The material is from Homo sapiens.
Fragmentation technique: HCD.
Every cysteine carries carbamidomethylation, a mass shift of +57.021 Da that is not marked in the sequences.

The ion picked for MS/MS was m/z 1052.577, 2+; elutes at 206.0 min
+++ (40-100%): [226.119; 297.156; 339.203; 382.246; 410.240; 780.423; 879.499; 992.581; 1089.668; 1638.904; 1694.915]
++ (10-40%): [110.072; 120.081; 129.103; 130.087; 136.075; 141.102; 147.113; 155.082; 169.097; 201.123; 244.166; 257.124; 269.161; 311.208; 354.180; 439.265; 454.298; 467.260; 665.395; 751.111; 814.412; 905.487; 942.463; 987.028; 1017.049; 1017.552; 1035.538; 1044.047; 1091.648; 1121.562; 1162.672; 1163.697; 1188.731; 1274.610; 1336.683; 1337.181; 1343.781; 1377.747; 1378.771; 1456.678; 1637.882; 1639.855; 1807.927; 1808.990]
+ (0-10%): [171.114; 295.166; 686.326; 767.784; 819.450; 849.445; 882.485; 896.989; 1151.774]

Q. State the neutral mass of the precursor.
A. A neutral mass of 2103.139 Da follows from (m/z − 1.00728) × 2.

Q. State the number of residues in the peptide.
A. 20 residues.

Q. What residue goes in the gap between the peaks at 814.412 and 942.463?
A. The match is glutamine (Q): gap 128.051, residue mass 128.059.

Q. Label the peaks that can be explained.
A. 295.17: y2, 665.40: y5, 780.42: y6, 879.50: y7, 992.58: y8, 1091.65: y9, 1162.67: y10, 1637.88: y14, 819.45: y14(2+), 1694.92: y15, 1017.05: y19(2+), 169.10: b2, 226.12: b3, 297.16: b4, 410.24: b5, 467.26: b6, 814.41: b9, 942.46: b10, 905.49: b18(2+), 987.03: b19(2+), 896.99: b18-NH3(2+), 141.10: a2, 269.16: a4, 382.25: a5, 439.27: a6, 1044.05: prec-NH3(2+), 155.08: int. PG, 171.11: int. IG, 339.20: int. PGAI, 136.08: imm(Y), 1017.55: y19(2+) 13C

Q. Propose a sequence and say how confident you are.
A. APGAIGPYSQAVLVDRTIYI
Reliability: 99%
Alternatives: none found

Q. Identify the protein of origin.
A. 2-iminobutanoate/2-iminopropanoate deaminase (RIDA, P52758), residues 14 to 33.

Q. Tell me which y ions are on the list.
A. y2, y5, y6, y7, y8, y9, y10, y14, y15 and y19.